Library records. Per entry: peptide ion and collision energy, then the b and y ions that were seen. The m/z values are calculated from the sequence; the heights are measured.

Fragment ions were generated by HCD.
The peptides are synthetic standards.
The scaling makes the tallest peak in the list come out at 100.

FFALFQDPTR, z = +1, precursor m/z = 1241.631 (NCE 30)
'175.12' '9' <y1>,
'295.14' '4' <b2>,
'366.18' '13' <b3>,
'373.22' '100' <y3>,
'479.27' '5' <b4>,
'488.25' '2' <y4>,
'626.33' '2' <b5>,
'763.37' '2' <y6>,
'869.42' '3' <b7>

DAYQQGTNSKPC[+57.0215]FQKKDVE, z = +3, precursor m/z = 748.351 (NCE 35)
'148.06' '31' <y1>,
'187.07' '63' <b2>,
'247.13' '17' <y2>,
'350.13' '69' <b3>,
'362.16' '4' <y3>,
'478.19' '17' <b4>,
'490.25' '67' <y4>,
'527.26' '6' <y8^2>,
'575.78' '42' <y9^2>,
'606.25' '7' <b5>,
'618.35' '49' <y5>,
'639.83' '12' <y10^2>,
'683.35' '14' <y11^2>,
'740.37' '16' <y12^2>,
'746.40' '30' <y6>,
'790.89' '13' <y13^2>,
'819.40' '47' <y14^2>,
'883.43' '16' <y15^2>,
'893.47' '15' <y7>,
'947.46' '8' <y16^2>,
'1028.99' '6' <y17^2>,
'1053.50' '9' <y8>,
'1150.56' '100' <y9>,
'1278.65' '7' <y10>

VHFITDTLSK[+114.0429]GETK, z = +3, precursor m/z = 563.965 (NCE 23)
'147.11' '8' <y1>,
'237.13' '40' <b2>,
'248.16' '24' <y2>,
'338.68' '4' <y5^2>,
'357.18' '3' <b6^2>,
'382.20' '25' <y6^2>,
'384.20' '10' <b3>,
'407.71' '12' <b7^2>,
'434.22' '30' <y4>,
'438.74' '18' <y7^2>,
'464.25' '6' <b8^2>,
'489.27' '26' <y8^2>,
'497.29' '63' <b4>,
'507.77' '8' <b9^2>,
'546.78' '5' <y9^2>,
'597.30' '9' <y10^2>,
'598.33' '4' <b5>,
'628.84' '6' <b10^2>,
'653.85' '10' <y11^2>,
'676.36' '23' <y5>,
'713.36' '24' <b6>,
'721.87' '15' <b12^2>,
'727.38' '71' <y12^2>,
'763.39' '100' <y6>,
'772.39' '6' <b13^2>,
'795.91' '5' <y13^2>,
'814.41' '47' <b7>,
'876.48' '14' <y7>,
'927.49' '11' <b8>,
'977.53' '3' <y8>,
'1014.53' '6' <b9>,
'1193.60' '5' <y10>

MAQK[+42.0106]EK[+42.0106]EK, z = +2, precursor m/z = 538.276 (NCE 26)
'147.11' '17' <y1>,
'203.08' '54' <b2>,
'276.16' '13' <y2>,
'331.14' '23' <b3>,
'437.24' '95' <y6^2>,
'446.26' '25' <y3>,
'472.76' '60' <y7^2>,
'501.25' '16' <b4>,
'575.30' '51' <y4>,
'630.29' '7' <b5>,
'745.41' '100' <y5>,
'800.40' '7' <b6>,
'873.47' '84' <y6>,
'929.44' '10' <b7>,
'944.50' '57' <y7>

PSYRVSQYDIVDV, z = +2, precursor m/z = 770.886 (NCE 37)
'118.09' '3' <y1>,
'185.09' '4' <b2>,
'233.11' '14' <y2>,
'332.18' '2' <y3>,
'345.68' '1' <b6^2>,
'409.71' '8' <b7^2>,
'491.24' '3' <b8^2>,
'504.26' '6' <b4>,
'548.76' '51' <b9^2>,
'603.32' '4' <b5>,
'690.36' '5' <b6>,
'818.42' '13' <b7>,
'981.48' '4' <b8>,
'1096.51' '100' <b9>,
'1209.59' '9' <b10>,
'1308.66' '1' <b11>,
'1423.69' '1' <b12>

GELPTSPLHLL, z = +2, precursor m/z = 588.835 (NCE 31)
'132.10' '1' <y1>,
'187.07' '56' <b2>,
'245.19' '7' <y2>,
'296.69' '1' <y5^2>,
'300.16' '10' <b3>,
'382.24' '21' <y3>,
'439.26' '100' <y8^2>,
'495.33' '2' <y4>,
'495.80' '7' <y9^2>,
'592.38' '36' <y5>,
'679.41' '32' <y6>,
'780.46' '29' <y7>,
'877.51' '98' <y8>,
'990.60' '4' <y9>

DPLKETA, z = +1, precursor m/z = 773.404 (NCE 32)
'213.09' '60' <b2>,
'326.17' '94' <b3>,
'448.24' '100' <y4>,
'454.27' '47' <b4>,
'561.32' '12' <y5>,
'583.31' '96' <b5>,
'658.38' '94' <y6>,
'684.36' '39' <b6>